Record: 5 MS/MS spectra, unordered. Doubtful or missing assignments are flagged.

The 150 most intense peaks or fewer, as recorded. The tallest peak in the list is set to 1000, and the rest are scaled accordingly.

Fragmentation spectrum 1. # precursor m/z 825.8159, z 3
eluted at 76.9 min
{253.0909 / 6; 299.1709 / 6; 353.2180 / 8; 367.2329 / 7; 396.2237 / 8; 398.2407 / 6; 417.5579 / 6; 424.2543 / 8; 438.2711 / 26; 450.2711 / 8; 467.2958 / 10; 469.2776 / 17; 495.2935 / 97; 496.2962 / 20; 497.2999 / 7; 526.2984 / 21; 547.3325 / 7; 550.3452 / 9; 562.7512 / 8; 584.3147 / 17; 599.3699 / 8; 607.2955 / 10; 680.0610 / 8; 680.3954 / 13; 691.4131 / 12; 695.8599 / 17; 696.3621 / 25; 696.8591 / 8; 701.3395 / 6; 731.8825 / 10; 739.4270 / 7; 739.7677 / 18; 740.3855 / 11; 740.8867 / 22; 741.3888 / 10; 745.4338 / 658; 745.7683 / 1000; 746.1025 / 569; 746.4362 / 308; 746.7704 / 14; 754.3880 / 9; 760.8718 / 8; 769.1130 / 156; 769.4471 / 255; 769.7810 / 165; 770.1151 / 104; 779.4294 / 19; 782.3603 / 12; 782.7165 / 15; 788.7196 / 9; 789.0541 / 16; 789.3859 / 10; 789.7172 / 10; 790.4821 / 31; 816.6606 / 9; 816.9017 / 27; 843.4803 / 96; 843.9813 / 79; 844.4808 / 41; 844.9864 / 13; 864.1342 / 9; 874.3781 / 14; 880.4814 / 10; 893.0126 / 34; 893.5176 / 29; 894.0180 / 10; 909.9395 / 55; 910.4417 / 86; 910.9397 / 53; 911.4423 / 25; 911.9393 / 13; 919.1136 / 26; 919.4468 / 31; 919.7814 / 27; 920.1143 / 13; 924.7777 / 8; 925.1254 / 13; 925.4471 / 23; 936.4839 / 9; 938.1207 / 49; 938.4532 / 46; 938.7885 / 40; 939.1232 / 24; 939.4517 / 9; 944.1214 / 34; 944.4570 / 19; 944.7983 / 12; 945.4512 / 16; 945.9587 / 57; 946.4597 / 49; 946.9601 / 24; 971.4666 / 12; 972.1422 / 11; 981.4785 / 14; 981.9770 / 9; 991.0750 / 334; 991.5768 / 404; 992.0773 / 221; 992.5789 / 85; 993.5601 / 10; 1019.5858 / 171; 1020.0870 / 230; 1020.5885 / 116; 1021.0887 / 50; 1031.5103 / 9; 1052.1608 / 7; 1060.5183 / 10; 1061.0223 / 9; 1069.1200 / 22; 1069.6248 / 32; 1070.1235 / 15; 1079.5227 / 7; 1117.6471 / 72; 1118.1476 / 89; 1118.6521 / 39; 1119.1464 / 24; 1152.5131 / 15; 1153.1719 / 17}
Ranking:
- VAAPVGPVVPTPTVLPMGAPVPRPR | 90%
Formula: C114H191N31O28S
Explained intensity: 81%
Cleavages seen: 7 of 24
Observed mass: 2474.426 Da
Order taken from the database: V1-A2, P7-V8, P10-R25
Peak labels: 843.4803 (y16^2); 893.0126 (y17^2); 991.0750 (y19^2); 1019.5858 (y20^2); 1069.1200 (y21^2); 1117.6471 (y22^2); 745.4338 (y22^3); 1153.1719 (y23^2); 769.1130 (y23^3); 438.2711 (b5); 495.2935 (b6); 691.4131 (b8); 790.4821 (b9); 467.2958 (a6); 353.2180 (int VGPV); 450.2711 (int PVGPV); 547.3325 (int PVPRP); 496.2962 (b6 M+1); 497.2999 (b6 M+2); 745.7683 (y22^3 M+1); 746.1025 (y22^3 M+2); 746.4362 (y22^3 M+3); 769.4471 (y23^3 M+1); 769.7810 (y23^3 M+2); 770.1151 (y23^3 M+3); 843.9813 (y16^2 M+1); 844.4808 (y16^2 M+2); 844.9864 (y16^2 M+3); 893.5176 (y17^2 M+1); 894.0180 (y17^2 M+2); 991.5768 (y19^2 M+1); 992.0773 (y19^2 M+2); 992.5789 (y19^2 M+3); 1020.0870 (y20^2 M+1); 1020.5885 (y20^2 M+2); 1021.0887 (y20^2 M+3); 1069.6248 (y21^2 M+1); 1070.1235 (y21^2 M+2); 1118.1476 (y22^2 M+1); 1118.6521 (y22^2 M+2); 1119.1464 (y22^2 M+3)

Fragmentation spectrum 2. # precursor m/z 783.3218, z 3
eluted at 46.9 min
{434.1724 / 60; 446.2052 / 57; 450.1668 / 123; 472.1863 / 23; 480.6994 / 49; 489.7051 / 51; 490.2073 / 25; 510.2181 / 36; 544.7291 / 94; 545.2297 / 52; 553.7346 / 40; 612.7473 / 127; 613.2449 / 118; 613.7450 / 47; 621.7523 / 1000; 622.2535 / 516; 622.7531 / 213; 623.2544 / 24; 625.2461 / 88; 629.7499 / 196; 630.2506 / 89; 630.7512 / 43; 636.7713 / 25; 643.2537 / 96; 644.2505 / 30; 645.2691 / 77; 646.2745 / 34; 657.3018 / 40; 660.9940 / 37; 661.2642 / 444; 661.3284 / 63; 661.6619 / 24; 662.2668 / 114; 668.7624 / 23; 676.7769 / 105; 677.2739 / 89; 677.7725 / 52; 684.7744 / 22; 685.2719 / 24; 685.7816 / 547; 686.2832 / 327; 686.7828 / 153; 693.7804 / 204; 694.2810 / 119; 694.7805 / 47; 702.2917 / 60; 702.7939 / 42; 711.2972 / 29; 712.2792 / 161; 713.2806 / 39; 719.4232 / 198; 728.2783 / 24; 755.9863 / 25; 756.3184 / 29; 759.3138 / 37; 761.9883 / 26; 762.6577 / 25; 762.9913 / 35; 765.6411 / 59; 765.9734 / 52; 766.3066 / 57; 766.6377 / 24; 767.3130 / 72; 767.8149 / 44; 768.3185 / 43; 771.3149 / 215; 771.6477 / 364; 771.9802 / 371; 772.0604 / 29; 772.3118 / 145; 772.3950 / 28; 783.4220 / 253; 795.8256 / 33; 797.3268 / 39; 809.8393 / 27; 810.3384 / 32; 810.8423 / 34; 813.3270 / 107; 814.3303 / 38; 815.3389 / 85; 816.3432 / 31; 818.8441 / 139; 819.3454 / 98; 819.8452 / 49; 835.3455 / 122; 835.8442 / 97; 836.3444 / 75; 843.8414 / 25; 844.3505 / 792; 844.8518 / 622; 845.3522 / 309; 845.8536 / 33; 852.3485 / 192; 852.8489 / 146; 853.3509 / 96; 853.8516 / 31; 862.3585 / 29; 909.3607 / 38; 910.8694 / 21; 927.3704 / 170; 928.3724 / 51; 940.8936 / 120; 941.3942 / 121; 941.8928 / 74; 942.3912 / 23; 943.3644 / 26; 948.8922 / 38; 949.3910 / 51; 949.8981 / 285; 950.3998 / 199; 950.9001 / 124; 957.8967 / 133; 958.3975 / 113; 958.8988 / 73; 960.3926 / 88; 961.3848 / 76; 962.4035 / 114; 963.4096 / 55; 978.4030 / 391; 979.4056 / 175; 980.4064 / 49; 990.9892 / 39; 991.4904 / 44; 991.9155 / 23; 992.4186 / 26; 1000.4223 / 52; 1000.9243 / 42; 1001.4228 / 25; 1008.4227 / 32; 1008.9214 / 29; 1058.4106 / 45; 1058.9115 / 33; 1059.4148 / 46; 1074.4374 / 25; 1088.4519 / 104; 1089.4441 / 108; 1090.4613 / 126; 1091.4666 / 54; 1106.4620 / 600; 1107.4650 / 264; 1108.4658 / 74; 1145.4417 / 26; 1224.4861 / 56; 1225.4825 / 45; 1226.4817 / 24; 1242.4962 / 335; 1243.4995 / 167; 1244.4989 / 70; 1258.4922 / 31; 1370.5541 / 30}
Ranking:
- NSM[Oxidation]TPNPGYQPSMNTSDM[Oxidation]MGR | 60%
- NSM[Oxidation]TPNPGYQPSMNTSDMM[Oxidation]GR | 40%
The peaks do not settle the modification site.
Observed mass: 2346.944 Da
Peak labels (top candidate): 510.2181 (y4); 625.2461 (y5); 712.2792 (y6); 813.3270 (y7); 927.3704 (y8); 1058.4106 (y9); 1145.4417 (y10); 1242.4962 (y11); 621.7523 (y11^2); 1370.5541 (y12); 685.7816 (y12^2); 767.3130 (y13^2); 795.8256 (y14^2); 844.3505 (y15^2); 949.8981 (y17^2); 1000.4223 (y18^2); 450.1668 (b4); 661.2642 (b6); 815.3389 (b8); 978.4030 (b9); 1106.4620 (b10); 909.3607 (y8-H2O); 1224.4861 (y11-H2O); 612.7473 (y11-H2O^2); 676.7769 (y12-H2O^2); 835.3455 (y15-H2O^2); 940.8936 (y17-H2O^2); 991.9155 (y18-NH3^2); 643.2537 (b6-H2O); 797.3268 (b8-H2O); 960.3926 (b9-H2O); 1088.4519 (b10-H2O); 1089.4441 (b10-NH3); 761.9883 (parent-CH4SO^3); 434.1724 (int SMNT); 446.2052 (int PGYQ); 657.3018 (int PNPGYQ); 613.2449 (y11-H2O^2 M+1); 613.7450 (y11-H2O^2 M+2); 622.2535 (y11^2 M+1); 622.7531 (y11^2 M+2); 623.2544 (y11^2 M+3); 662.2668 (b6 M+1); 677.2739 (y12-H2O^2 M+1); 677.7725 (y12-H2O^2 M+2); 686.2832 (y12^2 M+1); 686.7828 (y12^2 M+2); 713.2806 (y6 M+1); 767.8149 (y13^2 M+1); 768.3185 (y13^2 M+2); 814.3303 (y7 M+1); 816.3432 (b8 M+1); 835.8442 (y15-H2O^2 M+1); 836.3444 (y15-H2O^2 M+2); 844.8518 (y15^2 M+1); 845.3522 (y15^2 M+2); 845.8536 (y15^2 M+3); 928.3724 (y8 M+1); 941.3942 (y17-H2O^2 M+1); 941.8928 (y17-H2O^2 M+2); 942.3912 (y17-H2O^2 M+3); 950.3998 (y17^2 M+1); 950.9001 (y17^2 M+2); 979.4056 (b9 M+1); 980.4064 (b9 M+2); 992.4186 (y18-NH3^2 M+1); 1000.9243 (y18^2 M+1); 1001.4228 (y18^2 M+2); 1059.4148 (y9 M+1); 1107.4650 (b10 M+1); 1108.4658 (b10 M+2); 1225.4825 (y11-H2O M+1); 1226.4817 (y11-H2O M+2); 1243.4995 (y11 M+1); 1244.4989 (y11 M+2)

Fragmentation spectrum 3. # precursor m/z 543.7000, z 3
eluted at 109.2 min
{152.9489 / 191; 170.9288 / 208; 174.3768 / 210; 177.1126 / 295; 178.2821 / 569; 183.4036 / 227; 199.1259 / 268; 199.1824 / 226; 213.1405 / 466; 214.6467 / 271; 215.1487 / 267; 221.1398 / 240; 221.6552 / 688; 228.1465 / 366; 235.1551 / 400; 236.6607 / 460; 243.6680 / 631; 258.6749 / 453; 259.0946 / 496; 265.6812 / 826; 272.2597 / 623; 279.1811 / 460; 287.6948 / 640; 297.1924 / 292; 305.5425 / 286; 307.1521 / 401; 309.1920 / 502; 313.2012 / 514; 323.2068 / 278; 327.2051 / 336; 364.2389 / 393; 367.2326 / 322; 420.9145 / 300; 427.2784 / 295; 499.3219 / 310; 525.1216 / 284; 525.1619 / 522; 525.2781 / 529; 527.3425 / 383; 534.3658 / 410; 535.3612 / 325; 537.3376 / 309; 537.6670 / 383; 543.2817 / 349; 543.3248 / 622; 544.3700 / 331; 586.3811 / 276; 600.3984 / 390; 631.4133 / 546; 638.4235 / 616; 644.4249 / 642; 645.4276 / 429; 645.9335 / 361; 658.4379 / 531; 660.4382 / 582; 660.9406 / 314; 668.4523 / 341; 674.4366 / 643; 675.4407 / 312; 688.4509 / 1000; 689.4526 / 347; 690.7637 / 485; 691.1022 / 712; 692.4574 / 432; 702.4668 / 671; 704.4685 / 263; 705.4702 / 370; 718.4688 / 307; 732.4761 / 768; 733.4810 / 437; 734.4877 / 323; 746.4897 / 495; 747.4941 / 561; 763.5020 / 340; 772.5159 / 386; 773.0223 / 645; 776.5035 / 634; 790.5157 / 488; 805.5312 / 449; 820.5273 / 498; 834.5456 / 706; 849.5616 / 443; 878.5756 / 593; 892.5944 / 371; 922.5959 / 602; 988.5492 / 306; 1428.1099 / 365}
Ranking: unassigned
Observed mass: 1628.078 Da

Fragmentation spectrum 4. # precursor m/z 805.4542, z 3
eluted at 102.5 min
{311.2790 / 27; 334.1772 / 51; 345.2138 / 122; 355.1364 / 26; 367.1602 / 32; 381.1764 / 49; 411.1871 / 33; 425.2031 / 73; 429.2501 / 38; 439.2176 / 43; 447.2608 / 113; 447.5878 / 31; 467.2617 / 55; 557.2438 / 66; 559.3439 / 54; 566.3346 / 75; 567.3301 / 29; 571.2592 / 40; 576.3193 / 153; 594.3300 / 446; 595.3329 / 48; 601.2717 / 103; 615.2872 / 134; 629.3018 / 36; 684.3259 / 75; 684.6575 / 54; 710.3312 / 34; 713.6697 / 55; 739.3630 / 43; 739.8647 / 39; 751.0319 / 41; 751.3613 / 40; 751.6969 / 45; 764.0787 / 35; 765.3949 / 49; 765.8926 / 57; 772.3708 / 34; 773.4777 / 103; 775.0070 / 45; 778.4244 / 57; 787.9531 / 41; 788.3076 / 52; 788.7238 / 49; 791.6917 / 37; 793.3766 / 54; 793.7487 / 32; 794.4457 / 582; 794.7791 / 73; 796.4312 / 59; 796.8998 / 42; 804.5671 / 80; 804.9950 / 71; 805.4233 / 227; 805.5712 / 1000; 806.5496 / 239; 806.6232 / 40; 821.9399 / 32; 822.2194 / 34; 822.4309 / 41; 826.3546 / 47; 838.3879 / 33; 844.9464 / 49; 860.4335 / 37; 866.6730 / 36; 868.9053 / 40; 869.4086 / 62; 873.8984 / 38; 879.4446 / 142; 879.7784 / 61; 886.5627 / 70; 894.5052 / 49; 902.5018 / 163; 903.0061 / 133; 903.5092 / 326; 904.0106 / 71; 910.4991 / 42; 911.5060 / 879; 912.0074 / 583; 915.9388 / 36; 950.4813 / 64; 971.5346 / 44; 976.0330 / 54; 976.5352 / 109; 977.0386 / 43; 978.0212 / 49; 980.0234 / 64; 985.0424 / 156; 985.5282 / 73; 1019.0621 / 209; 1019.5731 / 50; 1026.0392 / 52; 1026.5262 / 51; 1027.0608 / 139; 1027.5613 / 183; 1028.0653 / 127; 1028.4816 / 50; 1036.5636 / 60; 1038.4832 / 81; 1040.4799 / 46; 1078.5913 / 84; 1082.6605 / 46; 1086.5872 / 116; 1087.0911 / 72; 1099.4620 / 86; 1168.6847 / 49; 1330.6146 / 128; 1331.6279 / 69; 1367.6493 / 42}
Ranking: none found
Observed mass: 2413.341 Da

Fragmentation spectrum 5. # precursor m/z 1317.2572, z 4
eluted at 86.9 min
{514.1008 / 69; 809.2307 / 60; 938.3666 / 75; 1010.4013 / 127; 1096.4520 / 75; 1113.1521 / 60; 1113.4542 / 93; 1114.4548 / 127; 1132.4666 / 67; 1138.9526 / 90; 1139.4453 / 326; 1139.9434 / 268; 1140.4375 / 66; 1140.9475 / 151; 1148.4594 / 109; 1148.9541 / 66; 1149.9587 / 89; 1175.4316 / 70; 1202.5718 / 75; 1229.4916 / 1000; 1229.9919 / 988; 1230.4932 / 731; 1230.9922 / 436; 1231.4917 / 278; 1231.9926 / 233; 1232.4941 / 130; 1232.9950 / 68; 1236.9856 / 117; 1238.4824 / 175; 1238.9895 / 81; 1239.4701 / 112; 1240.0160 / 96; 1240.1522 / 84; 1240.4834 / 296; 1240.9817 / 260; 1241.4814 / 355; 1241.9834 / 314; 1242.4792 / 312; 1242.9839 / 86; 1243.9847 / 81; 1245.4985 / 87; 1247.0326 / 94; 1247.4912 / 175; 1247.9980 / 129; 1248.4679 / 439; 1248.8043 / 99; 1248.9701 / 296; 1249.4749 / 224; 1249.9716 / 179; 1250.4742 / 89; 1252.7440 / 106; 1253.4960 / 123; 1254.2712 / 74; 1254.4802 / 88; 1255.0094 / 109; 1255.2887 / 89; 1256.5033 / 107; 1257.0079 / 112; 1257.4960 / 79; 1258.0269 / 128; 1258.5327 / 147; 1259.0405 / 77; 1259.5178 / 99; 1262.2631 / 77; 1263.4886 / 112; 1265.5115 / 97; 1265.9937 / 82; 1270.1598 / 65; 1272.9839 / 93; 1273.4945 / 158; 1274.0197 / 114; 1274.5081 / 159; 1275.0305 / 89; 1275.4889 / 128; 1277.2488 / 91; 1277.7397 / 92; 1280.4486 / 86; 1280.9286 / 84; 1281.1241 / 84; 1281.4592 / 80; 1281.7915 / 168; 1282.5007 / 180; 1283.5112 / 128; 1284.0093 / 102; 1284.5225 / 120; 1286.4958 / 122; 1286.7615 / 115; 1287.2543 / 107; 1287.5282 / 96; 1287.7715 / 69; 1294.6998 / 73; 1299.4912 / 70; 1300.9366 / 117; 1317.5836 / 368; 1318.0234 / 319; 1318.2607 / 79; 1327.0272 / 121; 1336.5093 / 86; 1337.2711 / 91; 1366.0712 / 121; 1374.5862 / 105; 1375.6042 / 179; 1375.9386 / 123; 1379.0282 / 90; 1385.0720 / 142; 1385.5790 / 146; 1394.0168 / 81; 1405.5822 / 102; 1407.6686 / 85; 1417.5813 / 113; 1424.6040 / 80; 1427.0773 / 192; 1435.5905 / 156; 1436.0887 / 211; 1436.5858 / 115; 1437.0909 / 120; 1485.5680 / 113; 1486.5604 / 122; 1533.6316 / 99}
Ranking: no confident match
Observed mass: 5265.000 Da

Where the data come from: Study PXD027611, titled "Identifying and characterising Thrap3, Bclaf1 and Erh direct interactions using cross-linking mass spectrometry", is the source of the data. Sample species: Mus musculus. Proteolysis: trypsin. Mass spectrometer Orbitrap Fusion Lumos, fragmentation CID.